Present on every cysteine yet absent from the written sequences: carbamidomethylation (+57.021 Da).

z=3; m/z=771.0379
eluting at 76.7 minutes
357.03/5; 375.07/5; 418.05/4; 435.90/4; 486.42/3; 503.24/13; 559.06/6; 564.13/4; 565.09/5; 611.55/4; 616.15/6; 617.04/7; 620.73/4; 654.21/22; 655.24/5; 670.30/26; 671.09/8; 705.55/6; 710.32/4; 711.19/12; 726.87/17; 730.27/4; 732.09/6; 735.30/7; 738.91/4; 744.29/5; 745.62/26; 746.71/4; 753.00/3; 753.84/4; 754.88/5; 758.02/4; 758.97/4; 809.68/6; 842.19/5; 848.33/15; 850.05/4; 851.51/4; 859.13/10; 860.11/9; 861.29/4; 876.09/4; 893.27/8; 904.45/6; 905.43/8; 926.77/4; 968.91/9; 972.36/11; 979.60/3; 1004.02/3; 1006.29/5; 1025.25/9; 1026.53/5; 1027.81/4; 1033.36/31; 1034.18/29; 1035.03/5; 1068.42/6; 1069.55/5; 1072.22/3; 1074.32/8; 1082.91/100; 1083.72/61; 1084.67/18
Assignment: LP[+15.9949]M[+15.9949]FGCTDASQVLNELQEVK, unlikely
Observed mass: 2310.092 Da
Fragment annotation: y3 (375.07) | y4 (503.24) | y5 (616.15) | y7 (859.13) | y8 (972.36) | b9 (1025.25) | b13(2+) (726.87) | b15(2+) (848.33) | b17(2+) (968.91) | b18(2+) (1033.36) | b19(2+) (1082.91) | b12(2+) or y12-H2O(2+) (670.30)

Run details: Proteins were digested with trypsin. How were the ions fragmented? By CID. MS2 resolution: low (0.5 m/z tolerance).